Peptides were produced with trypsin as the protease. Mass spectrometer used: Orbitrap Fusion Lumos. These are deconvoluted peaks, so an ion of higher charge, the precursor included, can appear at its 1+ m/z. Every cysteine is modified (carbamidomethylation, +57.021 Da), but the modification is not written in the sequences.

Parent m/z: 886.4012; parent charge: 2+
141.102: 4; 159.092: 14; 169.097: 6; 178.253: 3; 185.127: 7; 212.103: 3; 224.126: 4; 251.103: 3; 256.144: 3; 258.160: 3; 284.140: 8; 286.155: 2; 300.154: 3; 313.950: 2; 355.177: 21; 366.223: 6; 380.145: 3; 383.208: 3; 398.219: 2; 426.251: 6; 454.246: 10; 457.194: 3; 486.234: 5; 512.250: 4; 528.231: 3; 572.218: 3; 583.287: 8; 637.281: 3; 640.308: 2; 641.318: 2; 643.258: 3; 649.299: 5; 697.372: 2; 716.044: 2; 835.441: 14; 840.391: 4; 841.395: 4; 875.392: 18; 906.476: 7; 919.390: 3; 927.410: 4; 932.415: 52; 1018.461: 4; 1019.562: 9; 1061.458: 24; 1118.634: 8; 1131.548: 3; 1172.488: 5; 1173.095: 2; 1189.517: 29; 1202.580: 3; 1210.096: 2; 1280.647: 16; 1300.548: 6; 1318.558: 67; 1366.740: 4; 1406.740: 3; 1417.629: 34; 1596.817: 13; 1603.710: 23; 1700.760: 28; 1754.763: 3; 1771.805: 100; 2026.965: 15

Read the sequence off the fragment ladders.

A precursor at m/z 886.4012 with charge 2+ means a neutral mass of 1770.788 Da.

Beginning at water plus a proton (19.018), read the y ions from the C-terminus:
y1 185.127: +166.109 = R(+10.01)
y2 300.154: +115.027 = D
y3 486.234: +186.080 = W
y4 649.299: +163.065 = Y
y6 875.392: +226.093 = a gap that may be E + P (this step gives no order)
y7 932.415: +57.023 = G
y8 1061.458: +129.043 = E
y9 1189.517: +128.059 = Q
y10 1318.558: +129.041 = E
y11 1417.629: +99.071 = V
y12 1603.710: +186.081 = W
y13 1700.760: +97.050 = P
What is left from the last y ion to MH+: 71.04 = A

b series, read from the N-terminus, starting from a proton (1.007):
b2 169.097: +168.090 = a gap that may be A + P (this step gives no order)
b3 355.177: +186.080 = W
b4 454.246: +99.069 = V
b5 583.287: +129.041 = E
b7 840.391: +257.104 = a gap that may be A + W, or E + Q (this step gives no order)

Sequence with mass gaps: APWVEQEG<226.093>YWDR[+10.0083].

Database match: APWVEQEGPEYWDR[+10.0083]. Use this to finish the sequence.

Gap 226.093 -> PE (226.095)
Total: 1770.788 Da calculated, 1770.788 Da from the precursor.

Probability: 99%
Fragment assignments: {"141.102": "a2", "159.092": "immonium W", "169.097": "b2", "185.127": "y1", "256.144": "int. PW-CO", "258.160": "int. WV-CO", "284.140": "int. PW", "286.155": "int. WV", "300.154": "y2", "355.177": "b3", "383.208": "int. PWV", "426.251": "a4", "454.246": "b4", "486.234": "y3", "512.250": "int. PWVE", "583.287": "b5", "640.308": "int. PWVEQ", "649.299": "y4", "840.391": "b7", "841.395": "b7 iso1", "875.392": "y6", "932.415": "y7", "1061.458": "y8", "1172.488": "y9-NH3", "1189.517": "y9", "1300.548": "y10-H2O", "1318.558": "y10", "1417.629": "y11", "1603.710": "y12", "1700.760": "y13", "1771.805": "precursor"}